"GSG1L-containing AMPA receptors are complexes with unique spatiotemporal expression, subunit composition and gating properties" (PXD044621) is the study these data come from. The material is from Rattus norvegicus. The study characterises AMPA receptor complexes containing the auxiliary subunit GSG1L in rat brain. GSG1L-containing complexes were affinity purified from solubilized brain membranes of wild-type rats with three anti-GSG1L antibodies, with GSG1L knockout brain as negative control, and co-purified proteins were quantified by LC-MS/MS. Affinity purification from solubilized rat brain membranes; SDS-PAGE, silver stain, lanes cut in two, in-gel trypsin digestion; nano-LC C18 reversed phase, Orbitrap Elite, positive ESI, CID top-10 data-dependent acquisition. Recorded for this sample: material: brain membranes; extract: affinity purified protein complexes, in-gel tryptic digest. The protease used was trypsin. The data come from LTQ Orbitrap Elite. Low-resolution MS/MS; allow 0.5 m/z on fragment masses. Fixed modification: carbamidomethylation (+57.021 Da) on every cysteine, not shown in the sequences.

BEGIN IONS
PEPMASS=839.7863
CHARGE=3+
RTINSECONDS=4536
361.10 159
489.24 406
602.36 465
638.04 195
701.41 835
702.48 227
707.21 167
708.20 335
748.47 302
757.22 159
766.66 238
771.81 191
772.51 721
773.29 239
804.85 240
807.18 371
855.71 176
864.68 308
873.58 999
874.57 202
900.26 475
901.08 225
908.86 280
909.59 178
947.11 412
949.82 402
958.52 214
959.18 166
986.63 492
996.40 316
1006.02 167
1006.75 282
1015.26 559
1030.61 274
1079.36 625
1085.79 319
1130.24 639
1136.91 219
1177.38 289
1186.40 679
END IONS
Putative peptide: GGFKDTTPDELLSAVLTAVLQDVK
Certainty: 99%
Not ruled out: n/a
Formula: C112H185N27O38
Intensity explained: 60%
Neutral mass: 2516.337 Da
Stretches of unproven order: G1-L12, S13-A14
Peak labels: y4 (489.24); y5 (602.36); b12²⁺ (638.04); y6 (701.41); y6 iso1 (702.48); b15²⁺ (766.66); y7 (772.51); b17-H2O²⁺ (864.68); y8 (873.58); y8 iso1 (874.57); b18²⁺ (908.86); b19²⁺ (958.52); y9 (986.63); b20-H2O²⁺ (1006.02); b20²⁺ (1015.26); b21²⁺ (1079.36); y10 (1085.79); b22²⁺ (1136.91); b23-H2O²⁺ (1177.38); b23²⁺ (1186.40)